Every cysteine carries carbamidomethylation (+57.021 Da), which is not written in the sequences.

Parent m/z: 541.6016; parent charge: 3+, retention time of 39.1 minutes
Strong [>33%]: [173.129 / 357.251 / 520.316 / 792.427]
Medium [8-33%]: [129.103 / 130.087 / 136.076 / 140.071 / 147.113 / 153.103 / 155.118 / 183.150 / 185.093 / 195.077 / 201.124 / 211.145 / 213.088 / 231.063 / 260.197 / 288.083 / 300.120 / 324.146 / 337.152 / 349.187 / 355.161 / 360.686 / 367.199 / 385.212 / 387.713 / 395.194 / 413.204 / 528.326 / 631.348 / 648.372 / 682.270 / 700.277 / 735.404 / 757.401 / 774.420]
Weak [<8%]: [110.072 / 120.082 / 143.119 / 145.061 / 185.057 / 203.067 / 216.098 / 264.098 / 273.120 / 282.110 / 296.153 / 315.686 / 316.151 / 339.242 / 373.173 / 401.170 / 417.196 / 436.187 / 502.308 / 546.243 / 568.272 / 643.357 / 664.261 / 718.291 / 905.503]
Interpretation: ETSIDDGLGSQYPLK
Match confidence: confident, 99%
PTMs: none
Elemental formula: C70H111N17O27
From protein: Nuclear factor of activated T-cells, cytoplasmic 3 (NFATC3, Q12968)
Species: Homo sapiens
Residues the ladder does not order: E1-D5, D6-G7
Peaks accounted for: 129.10 (y1-H2O), 130.09 (y1-NH3), 136.08 (Imm-Y), 145.06 (int. GS), 147.11 (y1), 173.13 (int. SI-CO), 183.15 (int. PL-CO), 201.12 (int. SI), 203.07 (int. DD-CO), 211.15 (int. PL), 213.09 (b2-H2O), 216.10 (int. SQ), 231.06 (int. DD), 260.20 (y2), 273.12 (int. GSQ), 288.08 (int. DDG), 300.12 (b3-H2O), 316.15 (int. SID), 339.24 (y3-H2O), 357.25 (y3), 387.71 (y7-H2O++), 401.17 (int. IDDG), 413.20 (b4-H2O), 417.20 (int. TSID), 520.32 (y4), 546.24 (b5), 631.35 (y5-NH3), 648.37 (y5), 700.28 (b7-H2O), 718.29 (b7), 735.40 (y6), 774.42 (y7-H2O), 792.43 (y7), 905.50 (y8)

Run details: The biological material was derived from Homo sapiens. Digestion: trypsin. The spectra were recorded with HCD fragmentation.